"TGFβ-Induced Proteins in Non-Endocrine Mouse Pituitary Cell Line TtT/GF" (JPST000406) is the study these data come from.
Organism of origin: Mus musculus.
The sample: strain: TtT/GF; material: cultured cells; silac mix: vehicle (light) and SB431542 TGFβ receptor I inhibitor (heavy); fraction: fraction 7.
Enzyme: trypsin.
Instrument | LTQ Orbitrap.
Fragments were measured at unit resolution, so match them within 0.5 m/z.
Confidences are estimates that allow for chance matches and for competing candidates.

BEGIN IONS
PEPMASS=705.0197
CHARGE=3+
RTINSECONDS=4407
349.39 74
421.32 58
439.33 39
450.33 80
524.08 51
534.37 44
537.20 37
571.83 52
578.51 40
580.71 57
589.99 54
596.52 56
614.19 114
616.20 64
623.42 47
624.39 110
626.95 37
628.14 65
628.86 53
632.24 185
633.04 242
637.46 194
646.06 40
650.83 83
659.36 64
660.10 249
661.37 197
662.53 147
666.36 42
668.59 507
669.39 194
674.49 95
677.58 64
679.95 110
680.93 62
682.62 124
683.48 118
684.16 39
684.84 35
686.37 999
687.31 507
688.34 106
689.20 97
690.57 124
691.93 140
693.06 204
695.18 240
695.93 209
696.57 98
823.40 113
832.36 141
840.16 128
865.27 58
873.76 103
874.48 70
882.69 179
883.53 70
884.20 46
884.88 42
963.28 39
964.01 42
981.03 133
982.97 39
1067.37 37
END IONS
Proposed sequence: EGAAHAFAQYNLDQFTPVK[Label:13C(6)], 0.99
Calculated mass: 2112.0372 Da; Precursor mass error: +0.0 ppm; Matched intensity: 17%; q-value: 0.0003; Source protein: F-actin-capping protein subunit alpha-2 (Capza2, P47754); Taxon: Mus musculus; Precursor neutral mass: 2112.037 Da
Fragment annotation: b13²⁺ at 695.18; b12²⁺ at 637.46; b15²⁺ at 832.36; b18²⁺ at 981.03; y7-NH3 or b15-H2O²⁺ at 823.40; y11²⁺ at 679.95; y4 at 450.33; y3 at 349.39; b11²⁺ at 580.71; y9²⁺ at 534.37; y17²⁺ at 964.01; b7-H2O at 666.36; b7 at 684.16; b6 at 537.20